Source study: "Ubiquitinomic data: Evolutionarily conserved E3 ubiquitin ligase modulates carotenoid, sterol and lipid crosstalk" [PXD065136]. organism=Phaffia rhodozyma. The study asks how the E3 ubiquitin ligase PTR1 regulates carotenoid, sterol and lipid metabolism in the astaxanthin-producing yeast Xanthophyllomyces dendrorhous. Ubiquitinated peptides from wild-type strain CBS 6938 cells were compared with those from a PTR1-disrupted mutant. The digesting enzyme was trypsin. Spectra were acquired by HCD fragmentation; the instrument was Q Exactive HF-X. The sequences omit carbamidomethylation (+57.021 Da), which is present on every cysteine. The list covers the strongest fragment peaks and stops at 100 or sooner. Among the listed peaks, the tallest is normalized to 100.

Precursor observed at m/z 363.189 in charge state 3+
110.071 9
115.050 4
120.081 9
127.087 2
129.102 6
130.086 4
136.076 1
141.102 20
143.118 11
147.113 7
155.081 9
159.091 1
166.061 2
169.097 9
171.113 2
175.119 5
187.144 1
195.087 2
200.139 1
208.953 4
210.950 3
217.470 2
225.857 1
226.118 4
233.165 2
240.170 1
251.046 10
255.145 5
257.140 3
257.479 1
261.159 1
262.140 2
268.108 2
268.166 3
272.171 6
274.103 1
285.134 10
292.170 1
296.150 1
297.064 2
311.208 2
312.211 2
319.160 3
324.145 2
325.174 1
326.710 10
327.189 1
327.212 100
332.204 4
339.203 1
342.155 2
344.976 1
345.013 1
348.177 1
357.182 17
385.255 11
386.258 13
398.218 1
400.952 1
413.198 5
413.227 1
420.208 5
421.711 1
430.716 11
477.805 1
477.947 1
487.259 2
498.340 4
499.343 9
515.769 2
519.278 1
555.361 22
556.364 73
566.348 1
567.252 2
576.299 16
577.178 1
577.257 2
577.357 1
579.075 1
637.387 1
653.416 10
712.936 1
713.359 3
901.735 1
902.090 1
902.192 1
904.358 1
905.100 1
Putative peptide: GGLFHGVTGDK
Est. probability: 99%
Modifications: none; Molecular formula: C48H74N14O15; Calculated mass: 1086.5458 Da; Intensity explained: 20%; Bond coverage: 10 of 10; Protein match: Acetylglutamate kinase arg6 (A0A0F7SRB3); Protein positions: 299-309; Organism: Phaffia rhodozyma; Stretches of unproven order: none
Peak labels: 147.11 [y_1]; 262.14 [y_2]; 319.16 [y_3]; 420.21 [y_4]; 519.28 [y_5]; 576.30 [y_6]; 713.36 [y_7]; 357.18 [y_7^2]; 430.72 [y_8^2]; 487.26 [y_9^2]; 325.17 [y_9^3]; 515.77 [y_10^2]; 115.05 [b_2]; 129.10 [y_1-H2O]; 130.09 [y_1-NH3]; 348.18 [y_7-H2O^2]; 421.71 [y_8-H2O^2]; 200.14 [a_3]; 110.07 [imm. H]; 120.08 [imm. F]